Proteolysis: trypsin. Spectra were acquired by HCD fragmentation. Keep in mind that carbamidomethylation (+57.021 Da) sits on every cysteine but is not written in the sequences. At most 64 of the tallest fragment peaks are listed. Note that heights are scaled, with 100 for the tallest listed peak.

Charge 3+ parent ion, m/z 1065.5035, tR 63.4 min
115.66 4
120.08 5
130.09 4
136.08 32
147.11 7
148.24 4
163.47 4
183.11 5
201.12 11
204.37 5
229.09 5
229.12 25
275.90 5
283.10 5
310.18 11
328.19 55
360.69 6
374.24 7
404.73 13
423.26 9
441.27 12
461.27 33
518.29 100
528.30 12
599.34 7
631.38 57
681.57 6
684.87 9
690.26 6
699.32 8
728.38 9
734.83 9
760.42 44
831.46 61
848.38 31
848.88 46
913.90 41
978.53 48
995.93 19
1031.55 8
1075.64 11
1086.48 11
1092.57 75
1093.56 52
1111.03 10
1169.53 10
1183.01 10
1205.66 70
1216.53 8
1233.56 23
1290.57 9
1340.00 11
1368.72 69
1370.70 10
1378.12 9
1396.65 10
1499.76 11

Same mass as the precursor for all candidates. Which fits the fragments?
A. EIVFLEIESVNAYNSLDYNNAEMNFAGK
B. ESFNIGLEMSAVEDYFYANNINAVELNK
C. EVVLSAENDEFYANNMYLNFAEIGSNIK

EVVLSAENDEFYANNMYLNFAEIGSNIK, candidate C. The b and y ion matches total 1 for A, 2 for B and 22 for C.

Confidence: near certain, 99%
Identified fragments:
147.11,y1
374.24,y3
461.27,y4
518.29,y5
631.38,y6
760.42,y7
831.46,y8
978.53,y9
1092.57,y10
1205.66,y11
1368.72,y12
684.87,y12(2+)
1499.76,y13
229.12,b2
328.19,b3
441.27,b4
528.30,b5
599.34,b6
728.38,b7
1086.48,b10
1233.56,b11
1396.65,b12
130.09,y1-NH3
1111.03,y19-NH3(2+)
310.18,b3-H2O
423.26,b4-H2O
1216.53,b11-NH3
201.12,a2
229.09,internal NN
120.08,F immonium
136.08,Y immonium